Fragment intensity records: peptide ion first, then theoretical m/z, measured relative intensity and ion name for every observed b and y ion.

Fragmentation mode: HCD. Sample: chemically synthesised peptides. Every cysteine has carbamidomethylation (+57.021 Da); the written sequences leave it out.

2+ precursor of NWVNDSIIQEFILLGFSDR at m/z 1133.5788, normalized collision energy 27
175.119;0.263 y1+
301.130;0.592 b2+
377.178;0.116 y3+
400.198;0.350 b3+
581.268;0.736 y5+
694.352;0.396 y6+
807.436;0.409 y7+
920.520;0.163 y8+
1067.588;0.314 y9+
1196.631;0.170 y10+
1324.690;0.642 y11+
1437.774;1.000 y12+
1637.890;0.113 y14+
1866.960;0.299 y16+

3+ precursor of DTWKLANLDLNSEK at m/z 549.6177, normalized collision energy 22
147.113;0.029 y1+
217.082;0.288 b2+
295.661;0.021 y5++
353.174;0.069 y6++
363.187;0.036 y3+
409.716;0.097 y7++
415.214;0.090 b7++
466.738;0.032 y8++
471.756;0.073 b8++
477.230;0.260 y4+
529.269;0.090 b9++
531.256;0.019 b4+
590.314;0.445 y5+
622.846;0.151 y11++
705.341;0.770 y6+
715.377;0.095 b6+
715.886;1.000 y12++
818.425;0.139 y7+
829.420;0.365 b7+
1057.531;0.040 b9+

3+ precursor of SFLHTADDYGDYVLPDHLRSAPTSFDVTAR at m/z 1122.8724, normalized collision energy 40
175.119;0.617 y1+
235.108;0.287 b2+
246.156;0.067 y2+
446.272;0.913 y4+
485.251;0.245 b4+
586.298;0.104 b5+
654.339;0.106 y12++
779.410;1.000 y14++
885.450;0.164 y16++
993.500;0.148 y9+
1064.537;0.198 y10+
1073.058;0.142 y19++
1151.569;0.135 y11+
1240.614;0.084 y22++

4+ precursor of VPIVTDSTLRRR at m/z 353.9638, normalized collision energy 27
175.119;0.293 y1+
197.128;0.064 b2+
263.500;0.281 y6+++
310.213;0.070 b3+
351.230;0.101 y5++
368.548;0.164 y9+++
394.746;0.377 y6++
438.593;0.104 y11+++
452.260;0.299 y7++
502.783;0.910 y8++
552.318;1.000 y9++
608.860;0.272 y10++

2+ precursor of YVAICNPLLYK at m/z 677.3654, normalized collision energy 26
147.113;0.043 y1+
263.139;0.529 b2+
310.176;0.097 y2+
334.176;0.382 b3+
423.260;0.058 y3+
447.260;0.041 b4+
454.239;0.073 y7++
510.781;0.052 y8++
536.344;0.004 y4+
546.299;0.073 y9++
595.834;0.027 y10++
607.291;0.007 b5+
633.397;0.117 y5+
721.334;0.008 b6+
747.440;0.131 y6+
818.387;0.004 b7+
907.471;0.579 y7+
931.471;0.014 b8+
1020.555;0.296 y8+
1044.555;0.011 b9+
1091.592;1.000 y9+
1190.660;0.031 y10+
1207.618;0.005 b10+

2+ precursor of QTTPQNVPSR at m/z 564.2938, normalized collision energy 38
175.119;0.225 y1+
230.114;0.190 b2+
331.161;0.029 b3+
359.204;0.529 y3+
399.217;0.244 y7++
458.272;0.147 y4+
572.315;0.337 y5+
700.374;0.203 y6+
797.426;1.000 y7+
898.474;0.264 y8+
999.522;0.066 y9+

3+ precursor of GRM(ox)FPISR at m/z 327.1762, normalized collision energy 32
175.119;0.526 y1+
181.086;0.213 b3++
214.130;0.750 b2+
236.648;0.135 y4++
262.151;1.000 y2+
303.147;0.048 b5++
310.182;0.009 y5++
361.165;0.900 b3+
375.235;0.960 y3+
472.288;0.965 y4+
508.234;0.487 b4+
619.356;0.014 y5+

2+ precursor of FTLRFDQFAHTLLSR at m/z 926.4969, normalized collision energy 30
175.119;0.310 y1+
262.151;0.056 y2+
375.235;0.049 y3+
488.319;0.059 y4+
518.309;0.089 b4+
589.367;0.050 y5+
632.317;0.129 b10++
682.841;0.235 b11++
726.426;0.094 y6+
739.383;0.180 b12++
780.404;1.000 b6+
795.925;0.192 b13++
797.463;0.101 y7+
802.439;0.062 y13++
908.462;0.144 b7+
944.531;0.104 y8+
1055.531;0.086 b8+
1072.590;0.872 y9+
1126.568;0.116 b9+
1187.617;0.094 y10+
1263.627;0.067 b10+
1334.685;0.181 y11+
1677.875;0.064 b14+

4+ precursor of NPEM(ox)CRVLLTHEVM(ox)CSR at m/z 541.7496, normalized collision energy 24
212.103;0.162 b2+
421.206;0.082 y10+++
422.182;0.059 y3+
467.697;0.051 y7++
499.571;0.189 b12+++
506.262;0.291 y12+++
508.736;0.229 b8++
518.221;0.388 y8++
532.594;0.072 b13+++
559.606;0.170 y13+++
569.217;0.253 y4+
574.763;0.860 y9++
608.618;0.585 y14+++
631.305;0.560 y10++
651.632;0.841 y15+++
668.285;0.205 y5+
683.983;1.000 y16+++
684.332;0.978 b11++
797.328;0.070 y6+

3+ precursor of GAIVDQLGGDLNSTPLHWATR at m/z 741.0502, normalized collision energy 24
175.119;0.020 y1+
242.150;0.343 b3+
341.218;0.111 b4+
347.204;0.020 y3+
440.743;0.042 y7++
456.245;0.062 b5+
533.283;0.042 y4+
584.304;0.076 b6+
591.804;0.024 y10++
648.346;0.067 y11++
670.342;0.023 y5+
697.388;0.126 b7+
734.371;0.209 y13++
762.881;1.000 y14++
819.423;0.376 y15++
880.479;0.116 y7+
883.453;0.210 y16++
940.966;0.901 y17++
981.526;0.044 y8+
990.500;0.495 y18++
1047.042;0.022 y19++
1068.558;0.018 y9+
1182.601;0.020 y10+

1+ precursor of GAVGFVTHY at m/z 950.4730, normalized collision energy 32
228.134;0.046 b3+
285.156;0.185 b4+
319.140;1.000 y2+
420.188;0.601 y3+
432.224;0.255 b5+
519.256;0.150 y4+
531.293;0.079 b6+
632.340;0.057 b7+
666.325;0.055 y5+
723.346;0.150 y6+
769.399;0.177 b8+
822.414;0.082 y7+

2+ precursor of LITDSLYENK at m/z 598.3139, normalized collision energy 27
147.113;0.135 y1+
227.175;0.473 b2+
261.156;0.088 y2+
328.223;0.058 b3+
390.198;0.063 y3+
443.250;0.034 b4+
485.230;0.030 y8++
541.772;0.084 y9++
553.262;0.145 y4+
666.346;0.089 y5+
753.378;0.161 y6+
868.405;0.122 y7+
969.452;1.000 y8+
1082.536;0.091 y9+